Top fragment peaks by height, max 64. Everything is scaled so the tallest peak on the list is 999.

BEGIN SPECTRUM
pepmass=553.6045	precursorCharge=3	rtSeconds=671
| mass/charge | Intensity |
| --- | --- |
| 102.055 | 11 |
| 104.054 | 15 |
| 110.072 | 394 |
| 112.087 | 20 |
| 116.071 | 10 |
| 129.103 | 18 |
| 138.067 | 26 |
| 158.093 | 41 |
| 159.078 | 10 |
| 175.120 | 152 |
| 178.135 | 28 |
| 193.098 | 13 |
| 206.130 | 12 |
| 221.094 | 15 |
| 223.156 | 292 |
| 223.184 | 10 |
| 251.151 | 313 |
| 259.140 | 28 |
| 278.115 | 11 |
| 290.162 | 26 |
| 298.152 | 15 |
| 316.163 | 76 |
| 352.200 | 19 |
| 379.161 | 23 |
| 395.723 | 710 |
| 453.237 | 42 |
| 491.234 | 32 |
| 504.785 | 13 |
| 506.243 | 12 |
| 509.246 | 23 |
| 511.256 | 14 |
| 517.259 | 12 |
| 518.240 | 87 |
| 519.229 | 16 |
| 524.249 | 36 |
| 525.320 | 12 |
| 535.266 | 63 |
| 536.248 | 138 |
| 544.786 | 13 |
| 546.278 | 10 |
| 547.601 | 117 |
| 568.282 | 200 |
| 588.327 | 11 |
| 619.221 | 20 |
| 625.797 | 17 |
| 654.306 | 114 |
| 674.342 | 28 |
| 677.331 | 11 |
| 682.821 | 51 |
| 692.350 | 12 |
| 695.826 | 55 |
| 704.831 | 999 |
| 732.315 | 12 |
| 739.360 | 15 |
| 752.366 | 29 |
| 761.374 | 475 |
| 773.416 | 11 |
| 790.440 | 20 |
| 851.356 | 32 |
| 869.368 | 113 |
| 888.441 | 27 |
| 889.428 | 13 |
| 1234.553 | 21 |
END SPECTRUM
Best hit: HLTGDTEDVRQTMR
Probability: 99%
Modifications: none
Chemical formula: C66H111N23O25S
Monoisotopic mass: 1657.7842 Da
From protein: Peptidase, M16 family (DVU_0941, Q72DI8)
Taxon: Nitratidesulfovibrio vulgaris
Order not fixed by the main ion series: T6-E7, V9-R10, Q11-T12
Explained peaks:
175.12: y1
535.27: y4
790.44: y6
395.72: y6 2+
453.24: y7 2+
568.28: y9 2+
625.80: y10 2+
654.31: y11 2+
704.83: y12 2+
761.37: y13 2+
251.15: b2
352.20: b3
524.25: b5
869.37: b8
677.33: b12 2+
158.09: y1-NH3
517.26: y4-H2O
518.24: y4-NH3
674.34: y5-NH3
773.42: y6-NH3
888.44: y7-NH3
509.25: y8-NH3 2+
695.83: y12-H2O 2+
752.37: y13-H2O 2+
506.24: b5-H2O
851.36: b8-H2O
223.16: a2
547.60: p-H2O 3+
159.08: int(TG)
102.06: E immonium
104.05: M immonium
110.07: H immonium
112.09: R-NH3 immonium

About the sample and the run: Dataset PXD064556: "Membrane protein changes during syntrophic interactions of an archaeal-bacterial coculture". Species listed for the study: Nitratidesulfovibrio vulgaris str. Hildenborough and Methanococcus maripaludis S2. The digest was prepared with trypsin. Measured on Orbitrap Exploris 480 (HCD).